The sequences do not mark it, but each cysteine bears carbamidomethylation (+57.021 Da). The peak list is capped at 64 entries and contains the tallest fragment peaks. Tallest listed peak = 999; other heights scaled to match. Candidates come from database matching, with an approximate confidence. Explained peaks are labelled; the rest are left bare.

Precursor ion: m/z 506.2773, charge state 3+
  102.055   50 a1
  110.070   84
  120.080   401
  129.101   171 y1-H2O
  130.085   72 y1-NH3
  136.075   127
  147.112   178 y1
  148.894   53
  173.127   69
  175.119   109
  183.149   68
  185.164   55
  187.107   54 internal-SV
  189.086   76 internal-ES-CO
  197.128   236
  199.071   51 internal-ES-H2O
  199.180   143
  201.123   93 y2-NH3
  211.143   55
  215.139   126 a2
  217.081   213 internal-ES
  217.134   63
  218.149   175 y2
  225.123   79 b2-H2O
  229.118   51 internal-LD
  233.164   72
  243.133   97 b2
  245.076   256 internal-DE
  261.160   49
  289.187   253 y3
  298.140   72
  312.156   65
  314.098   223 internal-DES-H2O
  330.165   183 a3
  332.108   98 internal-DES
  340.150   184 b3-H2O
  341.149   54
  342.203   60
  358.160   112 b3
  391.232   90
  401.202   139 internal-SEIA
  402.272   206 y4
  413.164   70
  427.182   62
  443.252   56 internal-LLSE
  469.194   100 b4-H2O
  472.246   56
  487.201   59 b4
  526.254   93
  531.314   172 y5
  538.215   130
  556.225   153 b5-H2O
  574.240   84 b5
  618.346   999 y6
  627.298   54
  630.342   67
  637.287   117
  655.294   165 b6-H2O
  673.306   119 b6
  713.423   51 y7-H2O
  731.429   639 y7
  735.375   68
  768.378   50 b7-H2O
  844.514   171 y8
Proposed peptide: ELDESVLLSEIAAK (very high)
PTMs: none
Formula: C66H113N15O25
Calculated mass: 1515.8032 Da
Precursor mass error: +4.5 ppm
Intensity explained: 69%
Backbone bonds with an ion: 12 of 13
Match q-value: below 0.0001
Protein's organism: Toxoplasma gondii
Order not fixed by the main ion series: E1-L2

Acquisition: The origin of the sample is Toxoplasma gondii ME49. Sample conditions: strain: ME49; extract: in-gel tryptic digest. Protein cleavage by trypsin. Recorded on Orbitrap Eclipse.